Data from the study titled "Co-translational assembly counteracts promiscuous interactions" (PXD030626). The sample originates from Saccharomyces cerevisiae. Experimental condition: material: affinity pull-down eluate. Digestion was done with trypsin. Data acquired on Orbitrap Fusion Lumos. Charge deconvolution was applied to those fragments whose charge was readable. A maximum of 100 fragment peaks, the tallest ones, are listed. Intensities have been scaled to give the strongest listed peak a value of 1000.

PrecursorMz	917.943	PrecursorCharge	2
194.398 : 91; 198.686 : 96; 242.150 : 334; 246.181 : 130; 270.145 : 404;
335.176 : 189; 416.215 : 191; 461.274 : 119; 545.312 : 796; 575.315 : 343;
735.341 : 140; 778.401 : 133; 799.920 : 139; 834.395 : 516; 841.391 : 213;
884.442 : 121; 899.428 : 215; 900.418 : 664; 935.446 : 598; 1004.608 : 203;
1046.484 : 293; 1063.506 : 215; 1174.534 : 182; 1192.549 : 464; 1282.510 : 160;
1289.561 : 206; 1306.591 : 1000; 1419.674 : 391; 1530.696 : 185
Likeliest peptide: SSIQLNEQTGSDNGSAVK - 99%
Elemental formula: C73H123N23O32 | Bond coverage: 9 of 17 | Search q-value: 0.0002 | Protein's organism: Saccharomyces cerevisiae | Order not shown by the fragments: S1-Q4, G10-D12, G14-A16, V17-K18
Fragment annotation:
1306.591 y13
935.446 y10
834.395 y9
1192.549 y12
270.145 b3-H2O
1419.674 y14
575.315 y6
242.150 int. IQ
1046.484 y11-NH3
1063.506 y11
1289.561 y13-NH3
416.215 b4
1530.696 y15-NH3
1174.534 y12-H2O
246.181 y2
461.274 y5